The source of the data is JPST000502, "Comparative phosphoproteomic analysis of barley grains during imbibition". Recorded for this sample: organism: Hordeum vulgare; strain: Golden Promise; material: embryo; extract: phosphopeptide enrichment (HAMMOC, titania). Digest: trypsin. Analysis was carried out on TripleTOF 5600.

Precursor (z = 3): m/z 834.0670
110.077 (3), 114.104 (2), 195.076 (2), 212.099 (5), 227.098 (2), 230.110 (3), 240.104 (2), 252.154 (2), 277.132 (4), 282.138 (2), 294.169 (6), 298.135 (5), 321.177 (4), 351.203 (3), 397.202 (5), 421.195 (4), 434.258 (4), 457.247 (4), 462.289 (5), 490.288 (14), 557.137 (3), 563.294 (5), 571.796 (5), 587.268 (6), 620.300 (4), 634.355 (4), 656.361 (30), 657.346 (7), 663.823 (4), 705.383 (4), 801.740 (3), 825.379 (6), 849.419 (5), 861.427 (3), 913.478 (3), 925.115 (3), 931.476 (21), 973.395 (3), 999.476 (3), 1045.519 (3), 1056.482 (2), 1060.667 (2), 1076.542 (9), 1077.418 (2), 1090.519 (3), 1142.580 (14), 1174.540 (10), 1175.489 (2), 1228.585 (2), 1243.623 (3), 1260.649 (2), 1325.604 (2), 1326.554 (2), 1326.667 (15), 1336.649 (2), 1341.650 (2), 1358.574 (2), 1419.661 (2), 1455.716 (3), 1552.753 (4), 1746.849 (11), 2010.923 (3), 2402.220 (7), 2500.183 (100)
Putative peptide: HRPVPS(ph)PPPEPSPNPEAAELSSK (0.99)
Mass error: -0.1 ppm
Intensity explained: 70%
Bond coverage: 13 of 22
Measured neutral mass: 2499.179 Da
Residues the ladder does not order: H1-R2, P3-V4, P5-S6, P11-S12, P15-E16, S21-K23
Peaks accounted for:
321.177: y3+
434.258: y4+
563.294: y5+
705.383: y7+
931.476: y9+
1045.519: y10+
1142.580: y11+
571.796: y11++
1326.667: y13+
663.823: y13++
1455.716: y14+
1552.753: y15+
1746.849: y17+
2010.923: y19+
294.169: b2+
490.288: b4+
1174.540: b10+
1090.519: b20++
913.478: y9-H2O+
656.361: b6-H3PO4+
1076.542: b10-H3PO4+
1260.649: b12-H3PO4+
825.379: b15-NH3++
849.419: b16-H3PO4++
2500.183: precursor+